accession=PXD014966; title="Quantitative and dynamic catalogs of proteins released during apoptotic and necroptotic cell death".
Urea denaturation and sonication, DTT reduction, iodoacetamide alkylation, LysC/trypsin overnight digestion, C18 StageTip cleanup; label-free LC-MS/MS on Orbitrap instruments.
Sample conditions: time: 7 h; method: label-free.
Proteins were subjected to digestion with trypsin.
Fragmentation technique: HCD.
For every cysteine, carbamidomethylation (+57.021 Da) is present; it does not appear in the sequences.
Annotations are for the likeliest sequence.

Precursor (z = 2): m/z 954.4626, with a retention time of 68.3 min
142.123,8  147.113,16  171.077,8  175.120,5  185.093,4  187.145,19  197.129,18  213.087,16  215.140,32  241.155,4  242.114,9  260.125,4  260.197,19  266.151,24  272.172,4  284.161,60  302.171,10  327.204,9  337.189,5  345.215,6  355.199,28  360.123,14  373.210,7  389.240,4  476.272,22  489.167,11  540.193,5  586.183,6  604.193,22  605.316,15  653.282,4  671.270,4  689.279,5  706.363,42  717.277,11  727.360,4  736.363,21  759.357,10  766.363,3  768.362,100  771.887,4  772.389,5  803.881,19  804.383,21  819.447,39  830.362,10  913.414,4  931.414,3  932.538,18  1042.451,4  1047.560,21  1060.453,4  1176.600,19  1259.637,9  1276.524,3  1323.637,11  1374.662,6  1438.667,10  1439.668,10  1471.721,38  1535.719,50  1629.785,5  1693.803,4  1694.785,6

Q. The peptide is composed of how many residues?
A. Length: 17 residues.

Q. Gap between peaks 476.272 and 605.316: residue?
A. Delta = 129.044; match: glutamate (E) (residue mass 129.043).

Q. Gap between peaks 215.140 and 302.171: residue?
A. For a gap of 87.031, the match is serine (S), with residue mass 87.032.

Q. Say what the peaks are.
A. y_1 (147.113); int PD-CO (185.093); a_2 (187.145); b_2-H2O (197.129); int PD (213.087); b_2 (215.140); int TSA-H2O (242.114); int TSA (260.125); y_2 (260.197); b_3-H2O (284.161); b_3 (302.171); a_4 (345.215); b_4-H2O (355.199); int PDM(+15.99) (360.123); b_4 (373.210); y_3 (389.240); y_4 (476.272); int PDM(+15.99)E (489.167); int PDM(+15.99)ED (604.193); y_5 (605.316); y_6 (706.363); int PDM(+15.99)EDI (717.277); y_13-CH4SO 2+ (736.363); y_13-H2O 2+ (759.357); y_13 2+ (768.362); y_14-CH4SO 2+ (771.887); y_14-CH4SO 2+ isotope (772.389); y_14 2+ (803.881); y_14 2+ isotope (804.383); y_7 (819.447); y_8 (932.538); y_9 (1047.560); y_10 (1176.600); y_11-CH4SO (1259.637); y_11 (1323.637); y_12-CH4SO (1374.662); y_12 (1438.667); y_12 isotope (1439.668); y_13-CH4SO (1471.721); y_13 (1535.719); y_15-CH4SO (1629.785)

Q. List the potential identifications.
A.
1. ITSAPDM(+15.99)EDILTESEIK: 0.99

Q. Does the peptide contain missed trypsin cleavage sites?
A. There are none.

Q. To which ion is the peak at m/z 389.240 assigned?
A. The m/z 389.240 peak is y_3, meaning the last 3 residues (EIK), charge 1+.

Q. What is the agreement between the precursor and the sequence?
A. Error in ppm: +1.3 (calculated m/z 954.4613).